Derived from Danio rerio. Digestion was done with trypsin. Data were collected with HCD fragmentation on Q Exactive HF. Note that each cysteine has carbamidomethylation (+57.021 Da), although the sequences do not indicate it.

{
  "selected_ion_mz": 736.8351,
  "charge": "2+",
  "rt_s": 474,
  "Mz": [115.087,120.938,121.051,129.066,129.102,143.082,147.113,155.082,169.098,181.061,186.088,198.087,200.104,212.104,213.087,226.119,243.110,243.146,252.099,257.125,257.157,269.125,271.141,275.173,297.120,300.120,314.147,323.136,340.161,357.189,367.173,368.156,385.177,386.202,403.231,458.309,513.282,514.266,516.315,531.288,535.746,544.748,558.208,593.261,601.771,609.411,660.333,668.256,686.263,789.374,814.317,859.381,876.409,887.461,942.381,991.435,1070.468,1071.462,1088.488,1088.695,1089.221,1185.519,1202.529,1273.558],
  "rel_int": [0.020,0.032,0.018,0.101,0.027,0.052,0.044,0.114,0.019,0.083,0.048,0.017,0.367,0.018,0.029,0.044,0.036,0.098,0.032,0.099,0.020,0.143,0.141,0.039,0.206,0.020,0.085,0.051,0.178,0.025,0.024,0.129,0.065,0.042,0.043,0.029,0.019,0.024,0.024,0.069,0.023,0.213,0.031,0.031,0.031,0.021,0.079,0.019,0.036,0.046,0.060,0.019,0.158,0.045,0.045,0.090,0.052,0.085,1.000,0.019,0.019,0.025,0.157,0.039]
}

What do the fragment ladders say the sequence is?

Taking the precursor at m/z 736.8351 with its charge of 2+, we get a neutral mass of 1471.656 Da.

For the y series, read from the C-terminus and start from water plus a proton (19.018):
y1 147.113: +128.095 = K
y2 275.173: +128.060 = Q
y3 403.231: +128.058 = Q
y4 531.288: +128.057 = Q
y5 660.333: +129.045 = E
y6 789.374: +129.041 = E
y7 876.409: +87.035 = S
y8 991.435: +115.026 = D
y9 1088.488: +97.053 = P
y10 1202.529: +114.041 = N
y11 1273.558: +71.029 = A
Step from the final y ion to the whole peptide (MH+): 199.10 = tentatively A + Q, order unknown

b series (read from the N-terminus; start 1.007, a proton):
b(n) 129.066: +128.059 = tentatively Q, or A + G, order unknown
b(n) 200.104: +71.038 = A
b(n) 271.141: +71.037 = A
b(n) 942.381: +671.240 = a stretch that the mass alone does not identify

These singly charged ions give only part of the sequence: (128.059 Da)AANPDSEEQQQK.

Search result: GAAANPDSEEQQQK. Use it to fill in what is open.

Gap 128.059 -> GA (128.059)
Peptide mass: 1471.654 Da (calculated).

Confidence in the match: 0.99
Fragment matches:
| m/z | ion |
|---|---|
| 147.113 | y1 |
| 275.173 | y2 |
| 403.231 | y3 |
| 531.288 | y4 |
| 660.333 | y5 |
| 789.374 | y6 |
| 876.409 | y7 |
| 991.435 | y8 |
| 1088.488 | y9 |
| 544.748 | y9^2 |
| 1202.529 | y10 |
| 601.771 | y10^2 |
| 1273.558 | y11 |
| 129.066 | b2 |
| 200.104 | b3 |
| 271.141 | b4 |
| 942.381 | b10 |
| 129.102 | y1-H2O |
| 386.202 | y3-NH3 |
| 513.282 | y4-H2O |
| 514.266 | y4-NH3 |
| 859.381 | y7-NH3 |
| 1070.468 | y9-H2O |
| 1071.462 | y9-NH3 |
| 535.746 | y9-H2O^2 |
| 593.261 | y10-NH3^2 |
| 367.173 | b5-H2O |
| 368.156 | b5-NH3 |
| 243.146 | a4 |
| 115.087 | internal-AA-CO |
| 143.082 | internal-AA |
| 186.088 | internal-AN |
| 212.104 | internal-NP |
| 213.087 | internal-PD |
| 257.125 | internal-QQ |
| 300.120 | internal-PDS |
| 558.208 | internal-PDSEE |
| 686.263 | internal-PDSEEQ |